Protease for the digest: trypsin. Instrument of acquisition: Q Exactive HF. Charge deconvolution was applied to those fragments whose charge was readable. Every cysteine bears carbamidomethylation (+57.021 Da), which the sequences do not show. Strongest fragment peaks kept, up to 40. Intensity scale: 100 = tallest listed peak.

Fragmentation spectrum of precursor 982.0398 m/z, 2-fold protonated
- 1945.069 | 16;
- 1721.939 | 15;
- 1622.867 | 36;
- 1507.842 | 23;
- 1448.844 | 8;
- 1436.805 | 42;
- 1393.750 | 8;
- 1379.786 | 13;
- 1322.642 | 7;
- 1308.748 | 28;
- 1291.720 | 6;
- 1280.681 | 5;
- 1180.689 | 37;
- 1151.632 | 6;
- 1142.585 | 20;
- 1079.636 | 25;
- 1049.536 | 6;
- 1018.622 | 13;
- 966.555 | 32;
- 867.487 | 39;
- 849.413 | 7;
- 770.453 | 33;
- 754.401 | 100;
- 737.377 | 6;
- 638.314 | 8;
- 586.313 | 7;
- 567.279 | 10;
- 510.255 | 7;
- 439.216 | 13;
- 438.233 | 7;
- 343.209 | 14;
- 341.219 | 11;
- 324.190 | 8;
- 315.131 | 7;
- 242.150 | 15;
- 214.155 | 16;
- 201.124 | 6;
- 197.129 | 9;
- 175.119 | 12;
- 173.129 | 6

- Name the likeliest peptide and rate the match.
  QLVDAGAQTLVIPAGWPAR
Assignment confidence: firm
Other contenders: none close

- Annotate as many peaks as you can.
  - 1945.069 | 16 unknown;
- 1721.939 | 15 y17;
- 1622.867 | 36 y16;
- 1507.842 | 23 y15;
- 1448.844 | 8 unknown;
- 1436.805 | 42 y14;
- 1393.750 | 8 unknown;
- 1379.786 | 13 y13;
- 1322.642 | 7 unknown;
- 1308.748 | 28 y12;
- 1291.720 | 6 y12-NH3;
- 1280.681 | 5 unknown;
- 1180.689 | 37 y11;
- 1151.632 | 6 unknown;
- 1142.585 | 20 unknown;
- 1079.636 | 25 y10;
- 1049.536 | 6 unknown;
- 1018.622 | 13 unknown;
- 966.555 | 32 y9;
- 867.487 | 39 y8;
- 849.413 | 7 unknown;
- 770.453 | 33 unknown;
- 754.401 | 100 y7;
- 737.377 | 6 y7-NH3;
- 638.314 | 8 b7-NH3;
- 586.313 | 7 y5;
- 567.279 | 10 b6-NH3;
- 510.255 | 7 b5-NH3;
- 439.216 | 13 b4-NH3;
- 438.233 | 7 b4-H2O;
- 343.209 | 14 y3;
- 341.219 | 11 b3;
- 324.190 | 8 b3-NH3;
- 315.131 | 7 internal DAGA;
- 242.150 | 15 b2;
- 214.155 | 16 a2;
- 201.124 | 6 unknown;
- 197.129 | 9 unknown;
- 175.119 | 12 y1;
- 173.129 | 6 unknown